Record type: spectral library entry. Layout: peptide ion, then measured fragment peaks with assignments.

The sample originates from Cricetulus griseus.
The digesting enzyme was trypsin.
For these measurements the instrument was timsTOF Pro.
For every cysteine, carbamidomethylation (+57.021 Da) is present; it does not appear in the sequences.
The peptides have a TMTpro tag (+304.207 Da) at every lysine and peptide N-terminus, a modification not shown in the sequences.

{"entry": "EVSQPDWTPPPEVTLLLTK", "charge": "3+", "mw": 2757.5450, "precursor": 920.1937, "peakList": [[120.079,3],[138.128,2],[159.093,27,"imm. W"],[167.117,6,"int. PP-CO"],[169.123,2],[171.111,4,"int. TP-CO"],[173.144,3],[185.095,6],[187.142,5,"int. TL-CO"],[195.113,9,"int. PP"],[199.108,8,"int. TP"],[201.126,3],[203.104,2],[213.092,5],[215.138,4,"int. TL"],[227.103,8,"int. PE"],[230.172,3],[253.243,31],[255.250,33],[257.258,38],[259.264,38],[263.277,47],[267.292,38],[315.180,2],[361.183,3],[365.150,3],[421.207,4,"int. PPPE"],[434.258,2,"b(1)"],[451.319,8,"y(1)"],[492.281,2],[520.274,6,"int. PPPEV"],[533.324,4,"b(2)"],[552.365,16,"y(2)"],[603.314,8],[619.352,2],[620.356,3,"b(3)"],[621.327,7,"int. PPPEVT"],[637.363,3],[665.448,17,"y(3)"],[716.400,4],[720.418,3,"a(4)"],[730.406,4,"b(4)-H2O"],[734.410,6],[748.413,28,"b(4)"],[755.969,2],[778.532,13,"y(4)"],[847.491,7],[891.620,4,"y(5)"],[960.494,18,"b(6)"],[992.665,8,"y(6)"],[1100.555,2],[1118.570,6,"a(7)"],[1146.575,7,"b(7)"],[1202.679,2],[1203.610,2],[1229.612,7,"b(8)-H2O"],[1247.621,33,"b(8)"],[1299.834,2],[1317.833,6,"y(9)"],[1414.878,39,"y(10)"],[1493.887,9],[1511.929,100,"y(11)"],[1612.979,3,"y(12)"],[1841.985,35]]}
Confidence: 0.99

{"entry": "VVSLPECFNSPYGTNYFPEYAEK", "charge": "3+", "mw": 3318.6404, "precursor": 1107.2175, "peakList": [[120.083,20,"imm. F"],[136.076,11,"imm. Y"],[138.055,7],[157.084,5],[227.105,6],[233.119,6],[253.242,47],[255.250,35],[259.262,51],[261.270,55],[263.278,57],[267.290,40],[337.192,5],[397.208,5],[506.254,5],[580.362,11,"y(2)"],[590.380,6,"b(3)"],[594.312,12,"y(7)(2+)"],[651.403,8,"y(3)"],[675.481,5],[676.365,7],[696.292,6],[703.467,37,"b(4)"],[766.300,5],[811.891,5,"y(11)(2+)"],[814.462,7,"y(4)"],[815.378,4],[929.518,6],[1010.475,5],[1040.560,100,"y(6)"],[1067.017,14],[1089.586,8,"b(7)"],[1095.879,5],[1101.884,9],[1117.550,6],[1132.028,10],[1145.660,5],[1187.622,13,"y(7)"],[1236.666,5,"b(8)"],[1309.592,6],[1350.710,5,"b(9)"],[1410.702,6],[1419.798,4],[1436.737,9],[1437.728,34,"b(10)"],[1448.648,8],[1528.877,14],[1565.720,7],[1679.831,8,"b(12)-H2O"],[1864.901,14,"y(13)-H2O"],[1882.916,54,"y(13)"],[1951.935,14,"b(15)-H2O"],[1969.969,30,"b(15)"],[2077.091,5],[2115.018,21,"b(16)-H2O"],[2133.026,54,"b(16)"],[2154.623,6],[2264.051,8],[2404.599,4],[2506.275,5],[3301.629,57],[3314.845,6],[3323.699,12],[3340.772,10]]}
Confidence: 0.99

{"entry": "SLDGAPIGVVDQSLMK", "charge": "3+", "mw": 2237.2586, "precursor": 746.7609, "peakList": [[120.078,1],[136.047,1],[170.094,1],[171.099,7],[173.131,5],[181.061,3],[183.150,37,"int. PI-CO"],[188.109,2],[209.061,3],[211.144,9,"int. PI"],[216.103,2],[229.110,1],[230.171,4],[232.169,1],[244.094,3,"int. DQ"],[253.244,39],[255.250,42],[257.251,49],[259.263,47],[263.276,45],[267.290,44],[268.165,8,"int. PIG"],[285.212,1],[305.215,4,"intact tag"],[313.113,5],[337.199,2],[339.231,3],[367.233,4,"int. PIGV"],[373.214,2],[388.285,2],[392.247,4,"b(1)"],[395.173,3],[397.179,4],[429.207,3],[451.170,3],[451.318,16,"y(1)"],[453.137,3],[465.347,2],[505.329,3,"b(2)"],[552.365,1],[581.340,5],[582.358,28,"y(2)"],[620.352,8,"b(3)"],[677.376,24,"b(4)"],[695.442,17,"y(3)"],[702.375,3],[720.417,19,"a(5)"],[730.404,5,"b(5)-H2O"],[748.412,100,"b(5)"],[764.470,2,"y(4)-H2O"],[772.413,2],[782.474,19,"y(4)"],[796.413,1],[845.465,11,"b(6)"],[893.509,2,"y(5)-NH3"],[910.532,3,"y(5)"],[930.556,4,"a(7)"],[958.551,14,"b(7)"],[1015.573,31,"b(8)"],[1025.560,10,"y(6)"],[1086.652,2],[1114.640,7,"b(9)"],[1124.627,3,"y(7)"],[1126.630,1]]}
Confidence: 0.99